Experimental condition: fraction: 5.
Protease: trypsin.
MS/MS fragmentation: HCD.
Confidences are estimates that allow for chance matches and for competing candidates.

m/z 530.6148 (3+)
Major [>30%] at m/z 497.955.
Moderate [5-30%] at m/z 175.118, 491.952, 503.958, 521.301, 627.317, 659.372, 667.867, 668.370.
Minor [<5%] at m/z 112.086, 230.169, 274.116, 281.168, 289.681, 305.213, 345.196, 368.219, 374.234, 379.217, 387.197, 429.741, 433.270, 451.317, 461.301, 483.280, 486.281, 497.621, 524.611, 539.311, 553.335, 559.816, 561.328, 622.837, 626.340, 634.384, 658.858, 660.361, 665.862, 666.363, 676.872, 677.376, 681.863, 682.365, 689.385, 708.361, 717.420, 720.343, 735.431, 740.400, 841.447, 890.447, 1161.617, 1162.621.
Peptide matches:
1. (tmtpro)-S(ph)FLTLTRPDR, probability 0.99
Modified residues: a TMTpro tag on the N-terminus and phosphorylation on S1 | Formula: C61[13C]7H114N17[15N]2O22P | Calculated mass: 1588.8299 Da | Error: -4.6 ppm | Bond coverage: 6 of 9
Matched peaks: 175.118 [y1] | 387.197 [y3] | 379.217 [y6^2] | 429.741 [y7^2] | 486.281 [y8^2] | 559.816 [y9^2] | 708.361 [b9^2] | 627.317 [y5-17] | 740.400 [y6-17] | 841.447 [y7-17] | 521.301 [b2-98] | 634.384 [b3-98] | 735.431 [b4-98] | 553.335 [b7-98^2] | 659.372 [b9-98^2] | 497.955 [precursor-98^3] | 524.611 [precursor-18^3] | 112.086 [immonium R-17] | 305.213 [intact tag]